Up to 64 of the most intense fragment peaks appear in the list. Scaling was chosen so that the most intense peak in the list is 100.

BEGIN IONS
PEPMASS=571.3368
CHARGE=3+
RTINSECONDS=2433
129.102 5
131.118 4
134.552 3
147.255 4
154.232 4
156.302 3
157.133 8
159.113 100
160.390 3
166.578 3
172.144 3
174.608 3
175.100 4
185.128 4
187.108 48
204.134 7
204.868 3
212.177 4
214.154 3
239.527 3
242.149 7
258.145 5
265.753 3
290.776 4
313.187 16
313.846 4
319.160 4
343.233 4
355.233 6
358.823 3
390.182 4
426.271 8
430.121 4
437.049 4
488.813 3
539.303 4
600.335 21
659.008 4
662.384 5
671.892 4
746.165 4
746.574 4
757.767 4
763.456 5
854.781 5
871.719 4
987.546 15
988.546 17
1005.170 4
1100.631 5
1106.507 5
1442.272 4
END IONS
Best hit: SVALQLISATKPLAN(+0.98)GK
Reliability: good
Modified residues: deamidation on N15 | Theoretical neutral mass: 1710.9880 Da | Precursor error: +0.3 ppm | Intensity explained: 70% | Bond coverage: 7 of 16 | Neutral mass: 1710.989 Da | Order not fixed by the main ion series: S1-V2, L4-L6, S8-K11, P12-A14, G16-K17
Marked peaks:
ion	m/z
y1-18	129.102
int(AL-28)	157.133
a2	159.113
int(AL)	185.128
b2	187.108
y2	204.134
int(LQ-28)	214.154
int(LQ)	242.149
b3	258.145
int(ALQ)	313.187
y3	319.160
int(LQL)	355.233
int(ALQL)	426.271
y6	600.335
y13-18^2	662.384
y15^2	763.456
y10	987.546
y10 isotope	988.546
y11	1100.631

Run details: The sample under study is from Glycine max. The sample: material: seed (soy ingredient); extract: Tris-HCl urea DTT PVPP buffer, tryptic digest. Protease for the digest: trypsin. Data were collected with HCD fragmentation on Q Exactive.